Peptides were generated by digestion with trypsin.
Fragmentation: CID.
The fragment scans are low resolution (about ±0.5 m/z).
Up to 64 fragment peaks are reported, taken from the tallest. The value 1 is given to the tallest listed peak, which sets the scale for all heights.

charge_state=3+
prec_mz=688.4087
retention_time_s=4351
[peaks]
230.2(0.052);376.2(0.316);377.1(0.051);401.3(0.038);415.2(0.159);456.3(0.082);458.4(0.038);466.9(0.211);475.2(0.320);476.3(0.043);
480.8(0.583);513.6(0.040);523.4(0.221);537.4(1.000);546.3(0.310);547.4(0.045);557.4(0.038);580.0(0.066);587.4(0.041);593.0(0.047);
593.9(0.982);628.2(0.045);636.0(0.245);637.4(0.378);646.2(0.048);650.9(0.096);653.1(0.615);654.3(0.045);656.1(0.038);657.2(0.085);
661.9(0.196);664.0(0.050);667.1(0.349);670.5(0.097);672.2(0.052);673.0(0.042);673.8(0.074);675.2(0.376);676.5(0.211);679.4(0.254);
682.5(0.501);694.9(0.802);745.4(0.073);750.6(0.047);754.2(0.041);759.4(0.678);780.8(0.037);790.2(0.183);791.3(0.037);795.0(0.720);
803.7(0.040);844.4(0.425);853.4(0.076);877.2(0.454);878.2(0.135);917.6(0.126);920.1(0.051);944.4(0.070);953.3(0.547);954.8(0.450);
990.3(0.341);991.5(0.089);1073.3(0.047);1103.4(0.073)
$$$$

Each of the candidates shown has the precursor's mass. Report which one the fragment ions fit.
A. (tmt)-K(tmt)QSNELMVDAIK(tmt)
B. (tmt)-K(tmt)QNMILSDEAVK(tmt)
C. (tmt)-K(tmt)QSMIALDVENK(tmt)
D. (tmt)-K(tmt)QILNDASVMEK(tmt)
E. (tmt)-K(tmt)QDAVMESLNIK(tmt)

The answer is B, (tmt)-K(tmt)QNMILSDEAVK(tmt). The b and y ions that match come to 9 for A, 19 for B, 8 for C, 6 for D and 6 for E.

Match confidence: very high, 99%
Peak identities:
mz,ion
376.2,y1
377.1,y1 isotope
415.2,b3(2+)
475.2,y2
476.3,y2 isotope
480.8,b4(2+)
537.4,b5(2+)
546.3,y3
547.4,y3 isotope
587.4,b1
593.9,b6(2+)
637.4,b7(2+)
657.2,y4-18
675.2,y4
682.5,precursor-18(3+)
694.9,b8(2+)
759.4,b9(2+)
790.2,y5
791.3,y5 isotope
795.0,b10(2+)
844.4,b11(2+)
877.2,y6
878.2,y6 isotope
990.3,y7
991.5,y7 isotope
1073.3,b5
1103.4,y8